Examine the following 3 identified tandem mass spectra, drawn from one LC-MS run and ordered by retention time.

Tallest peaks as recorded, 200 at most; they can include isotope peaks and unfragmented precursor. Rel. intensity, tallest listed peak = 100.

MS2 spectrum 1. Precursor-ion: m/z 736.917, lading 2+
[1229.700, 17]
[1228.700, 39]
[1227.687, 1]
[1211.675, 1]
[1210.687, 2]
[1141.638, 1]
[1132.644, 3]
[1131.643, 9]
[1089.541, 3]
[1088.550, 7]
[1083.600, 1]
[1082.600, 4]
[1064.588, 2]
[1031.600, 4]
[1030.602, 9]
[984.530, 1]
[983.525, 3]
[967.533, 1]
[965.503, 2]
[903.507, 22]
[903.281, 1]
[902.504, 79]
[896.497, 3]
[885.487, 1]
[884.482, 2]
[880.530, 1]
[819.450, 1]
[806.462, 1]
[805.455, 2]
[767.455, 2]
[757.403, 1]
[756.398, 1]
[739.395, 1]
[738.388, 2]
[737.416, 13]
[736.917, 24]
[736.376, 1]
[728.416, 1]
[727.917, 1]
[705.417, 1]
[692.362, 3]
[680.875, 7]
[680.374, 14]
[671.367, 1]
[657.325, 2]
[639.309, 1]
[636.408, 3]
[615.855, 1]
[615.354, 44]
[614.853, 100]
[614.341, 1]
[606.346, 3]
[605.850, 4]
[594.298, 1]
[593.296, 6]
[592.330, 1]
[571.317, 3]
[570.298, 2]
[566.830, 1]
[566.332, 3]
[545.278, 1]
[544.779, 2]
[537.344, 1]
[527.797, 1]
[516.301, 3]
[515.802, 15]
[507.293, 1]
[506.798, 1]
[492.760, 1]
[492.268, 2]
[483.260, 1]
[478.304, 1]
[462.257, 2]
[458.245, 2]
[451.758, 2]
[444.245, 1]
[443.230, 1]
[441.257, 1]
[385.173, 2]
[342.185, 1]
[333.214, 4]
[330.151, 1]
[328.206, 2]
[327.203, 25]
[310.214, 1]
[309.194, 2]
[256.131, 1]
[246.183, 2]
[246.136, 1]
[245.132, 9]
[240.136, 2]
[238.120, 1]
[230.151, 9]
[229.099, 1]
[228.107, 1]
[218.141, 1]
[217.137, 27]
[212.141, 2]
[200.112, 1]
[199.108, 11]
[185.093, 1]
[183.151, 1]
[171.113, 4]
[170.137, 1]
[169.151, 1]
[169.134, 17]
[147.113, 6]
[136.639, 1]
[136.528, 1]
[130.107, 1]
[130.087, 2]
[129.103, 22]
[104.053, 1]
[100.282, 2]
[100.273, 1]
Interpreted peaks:
y1 +K	147.113
y2 +V	246.183
y3 +S	333.214
y4 +E	462.257
y5 +M	593.296
y6 +V	692.362
y7 +L	805.455
y8 +P	902.504
y8^2	451.758
y9 +K	1030.602
y9^2	515.802
y10 +T	1131.643
y10^2	566.332
y11 +P	1228.700
y11^2	614.853
y12^2 +M	680.374
b2 +LM	245.132
b3 +P	342.185
b4 +T	443.230
b8	880.530
y1-H2O	129.103
y1-NH3	130.087
y4-H2O	444.245
y9-H2O^2	506.798
y9-NH3^2	507.293
y11-H2O	1210.687
y11-NH3	1211.675
y11-H2O^2	605.850
y12-H2O^2	671.367
a2	217.137
parent-H2O^2	727.917
parent^2	736.917
int PT-CO	171.113
int PT	199.108
int TK-H2O	212.141
int MP	229.099
int TK	230.151
int PTK-H2O	309.194
int PLV	310.214
int PTK	327.203
int MPT	330.151
int PLVM	441.257
int MPTK	458.245
int PTKPL	537.344
int PLVME	570.298
int PTKPLV	636.408
int PLVMES	657.325
M immonium	104.053
y1-H2O+i	130.107
int PT+i	200.112
a2+i	218.141
b2+i	246.136
int PTK+i	328.206
y9^2+i	516.301
y10^2+i	566.830
y5+i	594.298
y11-H2O^2+i	606.346
y11^2+i	615.354
y11^2+2i	615.855
y12^2+i	680.875
parent-H2O^2+i	728.416
parent^2+i	737.416
y7+i	806.462
y8+i	903.507
y9+i	1031.600
y10+i	1132.644
y11+i	1229.700
Shortlist: {"LMPTKPLVMESVK": "99%"}
Backbone bonds with an ion: 12 of 12; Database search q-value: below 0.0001; Order not shown by the fragments: none

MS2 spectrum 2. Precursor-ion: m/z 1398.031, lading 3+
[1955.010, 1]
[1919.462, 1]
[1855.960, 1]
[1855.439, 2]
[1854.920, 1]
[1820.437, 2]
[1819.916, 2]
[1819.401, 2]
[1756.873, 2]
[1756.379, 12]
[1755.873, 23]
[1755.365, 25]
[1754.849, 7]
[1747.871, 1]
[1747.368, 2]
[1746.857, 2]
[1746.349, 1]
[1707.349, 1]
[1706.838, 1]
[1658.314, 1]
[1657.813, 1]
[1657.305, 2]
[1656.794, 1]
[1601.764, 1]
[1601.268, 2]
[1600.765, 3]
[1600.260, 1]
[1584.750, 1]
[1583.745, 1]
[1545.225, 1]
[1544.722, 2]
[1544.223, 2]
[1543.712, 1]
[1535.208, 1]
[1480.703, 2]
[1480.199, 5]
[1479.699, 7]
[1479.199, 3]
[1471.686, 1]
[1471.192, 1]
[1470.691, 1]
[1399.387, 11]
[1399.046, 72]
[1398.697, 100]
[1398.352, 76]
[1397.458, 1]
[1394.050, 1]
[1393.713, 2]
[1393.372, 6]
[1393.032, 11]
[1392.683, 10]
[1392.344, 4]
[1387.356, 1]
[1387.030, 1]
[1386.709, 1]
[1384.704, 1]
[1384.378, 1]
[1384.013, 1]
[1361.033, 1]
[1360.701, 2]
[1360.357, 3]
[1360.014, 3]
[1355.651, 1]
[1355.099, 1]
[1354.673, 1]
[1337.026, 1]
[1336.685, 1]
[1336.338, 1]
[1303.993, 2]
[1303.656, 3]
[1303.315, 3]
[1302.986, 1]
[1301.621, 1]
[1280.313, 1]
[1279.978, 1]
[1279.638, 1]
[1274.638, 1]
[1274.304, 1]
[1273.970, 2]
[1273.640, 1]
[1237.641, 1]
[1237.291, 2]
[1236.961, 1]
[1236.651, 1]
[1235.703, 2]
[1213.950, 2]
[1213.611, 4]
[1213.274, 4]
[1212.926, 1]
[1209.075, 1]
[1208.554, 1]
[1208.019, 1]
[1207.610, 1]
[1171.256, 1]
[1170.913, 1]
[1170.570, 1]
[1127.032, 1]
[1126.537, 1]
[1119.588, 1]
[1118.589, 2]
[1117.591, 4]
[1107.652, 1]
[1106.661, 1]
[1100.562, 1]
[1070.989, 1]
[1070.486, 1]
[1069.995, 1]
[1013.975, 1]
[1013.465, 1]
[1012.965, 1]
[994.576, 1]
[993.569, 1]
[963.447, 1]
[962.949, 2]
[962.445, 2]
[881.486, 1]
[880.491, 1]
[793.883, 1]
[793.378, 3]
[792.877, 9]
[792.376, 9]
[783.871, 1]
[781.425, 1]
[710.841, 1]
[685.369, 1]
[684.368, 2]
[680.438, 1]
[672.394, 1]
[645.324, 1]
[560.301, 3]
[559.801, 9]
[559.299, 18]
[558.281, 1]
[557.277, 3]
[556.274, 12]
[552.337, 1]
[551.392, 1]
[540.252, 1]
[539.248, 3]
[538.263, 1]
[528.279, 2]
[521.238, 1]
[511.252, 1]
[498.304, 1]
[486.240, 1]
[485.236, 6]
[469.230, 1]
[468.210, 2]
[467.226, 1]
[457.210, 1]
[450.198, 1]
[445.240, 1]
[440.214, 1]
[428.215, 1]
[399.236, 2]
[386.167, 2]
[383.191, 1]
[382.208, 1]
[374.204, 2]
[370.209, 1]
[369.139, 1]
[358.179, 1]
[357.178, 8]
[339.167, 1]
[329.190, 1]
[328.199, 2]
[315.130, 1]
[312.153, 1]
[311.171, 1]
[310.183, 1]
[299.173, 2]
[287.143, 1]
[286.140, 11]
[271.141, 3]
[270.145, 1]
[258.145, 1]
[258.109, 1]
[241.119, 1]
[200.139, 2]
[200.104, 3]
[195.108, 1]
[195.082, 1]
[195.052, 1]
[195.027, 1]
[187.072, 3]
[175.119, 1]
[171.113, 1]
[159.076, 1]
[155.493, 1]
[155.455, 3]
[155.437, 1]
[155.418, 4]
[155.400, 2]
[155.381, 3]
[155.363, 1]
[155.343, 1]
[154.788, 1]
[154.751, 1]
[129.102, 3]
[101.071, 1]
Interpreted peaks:
y1 +R	175.119
y5	672.394
y9	1117.591
y11^2 +GD	645.324
y12^2 +M	710.841
y13 +Y	1583.745
y13^2	792.376
y16^2 +PQD	962.445
y17^2 +T	1012.965
y18^2 +N	1069.995
y19^2 +I	1126.537
y25^2	1479.199
y26^2 +E	1543.712
y27^2 +L	1600.260
y28^2 +L	1656.794
y30^2 +PV	1754.849
y34^3	1302.986
b2 +DA	187.072
b3 +V	286.140
b4 +A	357.178
b5 +Q	485.236
b6 +A	556.274
b7 +K	684.368
b8 +P	781.425
b9 +V	880.491
b10 +L	993.569
b11 +L	1106.661
b12 +E	1235.703
b25^2	1386.709
y9-NH3	1100.562
y25-NH3^2	1470.691
y26-NH3^2	1535.208
y30-NH3^2	1746.349
b4-H2O	339.167
b5-H2O	467.226
b5-NH3	468.210
b6-H2O	538.263
b6-NH3	539.248
b8-H2O^2	382.208
a2	159.076
a3	258.145
a6	528.279
parent-NH3^3	1392.344
int AV	171.113
int AQ	200.104
int AK	200.139
int AQA	271.141
int VAQ	299.173
int QAK	328.199
int AVAQ	370.209
int AQAK	399.236
int PVLLE	552.337
Q immonium	101.071
b3+i	287.143
b4+i	358.179
b5+i	486.240
b6-NH3+i	540.252
b6+i	557.277
b6+2i	558.281
b7+i	685.369
y13^2+i	792.877
y13^2+2i	793.378
y13^2+3i	793.883
y16^2+i	962.949
y16^2+2i	963.447
b10+i	994.576
y17^2+i	1013.465
y17^2+2i	1013.975
y9+i	1118.589
y9+2i	1119.588
y19^2+i	1127.032
y34^3+i	1303.315
y34^3+2i	1303.656
y34^3+3i	1303.993
parent-NH3^3+i	1392.683
y25-NH3^2+i	1471.192
y25-NH3^2+2i	1471.686
y25^2+i	1479.699
y25^2+2i	1480.199
y25^2+3i	1480.703
y26^2+i	1544.223
y26^2+2i	1544.722
y26^2+3i	1545.225
y13+i	1584.750
y27^2+i	1600.765
y27^2+2i	1601.268
y27^2+3i	1601.764
y28^2+i	1657.305
y28^2+2i	1657.813
y28^2+3i	1658.314
y30-NH3^2+i	1746.857
y30-NH3^2+2i	1747.368
y30-NH3^2+3i	1747.871
y30^2+i	1755.365
y30^2+2i	1755.873
y30^2+3i	1756.379
Shortlist: {"DAVAQAKPVLLEPMQSVYINTPQDYMGDGMKEINNRR": "98%"}
Backbone bonds with an ion: 21 of 36; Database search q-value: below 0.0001; Order not shown by the fragments: D1-A2, P13-Y18, P22-D24, G27-D28, G29-E32, I33-R36

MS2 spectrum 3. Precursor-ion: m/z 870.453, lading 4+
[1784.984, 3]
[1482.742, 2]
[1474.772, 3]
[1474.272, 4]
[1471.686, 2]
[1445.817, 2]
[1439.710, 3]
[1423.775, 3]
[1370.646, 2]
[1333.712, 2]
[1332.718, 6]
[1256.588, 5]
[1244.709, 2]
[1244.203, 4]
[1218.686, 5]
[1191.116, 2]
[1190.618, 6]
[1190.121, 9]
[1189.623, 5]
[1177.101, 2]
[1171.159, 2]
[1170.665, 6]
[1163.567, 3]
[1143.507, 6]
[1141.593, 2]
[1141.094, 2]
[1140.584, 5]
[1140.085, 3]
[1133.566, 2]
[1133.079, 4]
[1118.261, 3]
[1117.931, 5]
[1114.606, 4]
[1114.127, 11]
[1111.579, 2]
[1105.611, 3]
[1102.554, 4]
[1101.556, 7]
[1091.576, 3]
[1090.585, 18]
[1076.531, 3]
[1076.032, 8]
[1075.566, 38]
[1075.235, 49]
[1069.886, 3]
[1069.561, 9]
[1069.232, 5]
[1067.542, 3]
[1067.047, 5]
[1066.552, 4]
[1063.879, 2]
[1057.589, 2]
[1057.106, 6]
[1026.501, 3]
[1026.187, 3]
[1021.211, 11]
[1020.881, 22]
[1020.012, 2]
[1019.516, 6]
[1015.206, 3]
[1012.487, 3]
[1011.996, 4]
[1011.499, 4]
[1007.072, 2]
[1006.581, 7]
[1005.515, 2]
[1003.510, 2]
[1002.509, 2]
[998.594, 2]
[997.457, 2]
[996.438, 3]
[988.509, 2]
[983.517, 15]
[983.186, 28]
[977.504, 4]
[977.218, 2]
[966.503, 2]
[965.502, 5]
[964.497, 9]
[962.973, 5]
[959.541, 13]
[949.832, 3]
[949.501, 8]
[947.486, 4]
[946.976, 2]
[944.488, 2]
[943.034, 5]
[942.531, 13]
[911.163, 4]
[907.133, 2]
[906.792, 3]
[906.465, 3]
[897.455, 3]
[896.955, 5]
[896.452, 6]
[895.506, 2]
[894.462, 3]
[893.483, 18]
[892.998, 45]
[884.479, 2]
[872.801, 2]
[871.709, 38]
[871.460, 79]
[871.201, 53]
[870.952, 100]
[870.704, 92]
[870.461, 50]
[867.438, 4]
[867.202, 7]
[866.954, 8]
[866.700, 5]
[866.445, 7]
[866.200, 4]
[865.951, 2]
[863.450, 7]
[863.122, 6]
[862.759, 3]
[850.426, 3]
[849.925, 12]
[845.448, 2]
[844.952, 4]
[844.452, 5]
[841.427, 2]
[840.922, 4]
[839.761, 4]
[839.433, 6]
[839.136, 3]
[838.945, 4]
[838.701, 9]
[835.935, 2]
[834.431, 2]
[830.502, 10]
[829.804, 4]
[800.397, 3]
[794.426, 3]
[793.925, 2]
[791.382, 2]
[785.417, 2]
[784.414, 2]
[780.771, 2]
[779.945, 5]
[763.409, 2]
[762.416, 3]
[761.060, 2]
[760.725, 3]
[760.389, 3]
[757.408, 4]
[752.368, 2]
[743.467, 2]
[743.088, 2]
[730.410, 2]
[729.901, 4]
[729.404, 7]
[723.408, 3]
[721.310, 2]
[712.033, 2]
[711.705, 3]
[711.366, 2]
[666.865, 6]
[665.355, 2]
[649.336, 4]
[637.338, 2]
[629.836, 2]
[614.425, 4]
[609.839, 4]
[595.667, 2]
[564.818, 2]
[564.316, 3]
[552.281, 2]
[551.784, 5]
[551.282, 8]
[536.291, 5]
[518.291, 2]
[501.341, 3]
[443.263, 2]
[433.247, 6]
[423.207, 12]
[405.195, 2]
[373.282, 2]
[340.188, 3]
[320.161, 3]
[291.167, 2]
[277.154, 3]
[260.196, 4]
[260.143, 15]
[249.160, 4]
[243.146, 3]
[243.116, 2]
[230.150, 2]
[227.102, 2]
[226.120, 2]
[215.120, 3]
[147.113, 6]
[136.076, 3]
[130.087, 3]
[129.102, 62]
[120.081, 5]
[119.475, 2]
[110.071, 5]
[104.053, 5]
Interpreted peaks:
y1 +K	147.113
y3 +GS	291.167
y6 +GGL	518.291
y7 +M	649.336
y8 +L	762.416
y10 +AM	964.497
y11 +H	1101.556
y11^2	551.282
y17^2	896.452
y18^2 +T	946.976
y19^2 +E	1011.499
y27^3	988.509
b6	757.408
b8 +IK	998.594
b9^2 +E	564.316
b10^2 +M	629.836
b11^2 +A	665.355
b12^2 +K	729.404
b13^2 +E	793.925
b14^2 +T	844.452
b18^2	1066.552
b18^3	711.366
b19^2 +F	1140.085
b19^3	760.389
b20^2 +V	1189.623
b23^3 +HAM	906.465
b30^3	1111.579
y1-H2O	129.102
y1-NH3	130.087
y5-H2O	443.263
y10-NH3	947.486
b2-NH3^2	120.081
b13-NH3^2	785.417
b14-NH3^2	835.935
parent-H2O^4	865.951
parent-NH3^4	866.200
M immonium	104.053
H immonium	110.071
y11^2+i	551.784
y11^2+2i	552.281
b9^2+i	564.818
b18^3+i	711.705
b18^3+2i	712.033
b12^2+i	729.901
b12^2+2i	730.410
b19^3+i	760.725
b19^3+2i	761.060
b13^2+i	794.426
b14^2+i	844.952
b14^2+2i	845.448
parent-NH3^4+i	866.445
parent-NH3^4+2i	866.700
parent-NH3^4+3i	866.954
y17^2+i	896.955
y17^2+2i	897.455
b23^3+i	906.792
b23^3+2i	907.133
y10+i	965.502
y10+2i	966.503
y19^2+i	1011.996
b18^2+i	1067.047
b18^2+2i	1067.542
y11+i	1102.554
b19^2+i	1140.584
b19^2+2i	1141.094
b19^2+3i	1141.593
b20^2+i	1190.121
b20^2+2i	1190.618
b20^2+3i	1191.116
Shortlist: {"VRMEQIIKEMAKETPFAEFVHAMLMGGLGSK": "90%"}
Backbone bonds with an ion: 18 of 30; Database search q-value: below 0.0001; Order not shown by the fragments: V1-E4, Q5-I6, I7-K8, P15-E18, A22-M23, G26-L28, G29-S30

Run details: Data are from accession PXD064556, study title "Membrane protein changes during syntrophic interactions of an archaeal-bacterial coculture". Species in the dataset: Nitratidesulfovibrio vulgaris str. Hildenborough and Methanococcus maripaludis S2. Sample conditions: treatment: monoculture; material: whole cells; medium: CCMA medium, anaerobic, 37 °C; time: stationary phase. Proteolysis: trypsin. Instrument: Orbitrap Exploris 480; fragmentation: HCD.